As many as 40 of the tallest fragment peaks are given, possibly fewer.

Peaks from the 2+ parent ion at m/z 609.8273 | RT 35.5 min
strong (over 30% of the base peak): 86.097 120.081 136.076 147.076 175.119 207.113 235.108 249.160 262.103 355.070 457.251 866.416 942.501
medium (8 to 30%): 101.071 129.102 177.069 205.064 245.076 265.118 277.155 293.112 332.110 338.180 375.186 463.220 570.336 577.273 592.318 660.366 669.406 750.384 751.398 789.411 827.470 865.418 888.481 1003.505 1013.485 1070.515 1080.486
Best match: IYDGTVIPANR (prob. 95%)
Modified residues: none
Chemical formula: C54H87N15O17
Calculated mass: 1217.6404 Da
Mass error: -0.3 ppm
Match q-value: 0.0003
Protein match: N-formylglutamate amidohydrolase (Pden_2277, A1B4C5)
Residues the ladder does not order: I1-Y2, G4-T5, P8-N10
Fragment annotation: {"immonium L/I": 86.097, "immonium Y": 136.076, "y1": 175.119, "a2": 249.160, "b2": 277.155, "y4": 457.251, "y5": 570.336, "y6": 669.406, "y8": 827.470, "y9": 942.501}

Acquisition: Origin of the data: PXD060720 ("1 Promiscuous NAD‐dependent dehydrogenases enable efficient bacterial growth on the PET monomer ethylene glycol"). Species of origin: Paracoccus denitrificans SD1. Sample conditions: material: cells. Digestion of the proteins employed trypsin. MS instrument: Orbitrap Exploris 480 | fragmentation: HCD.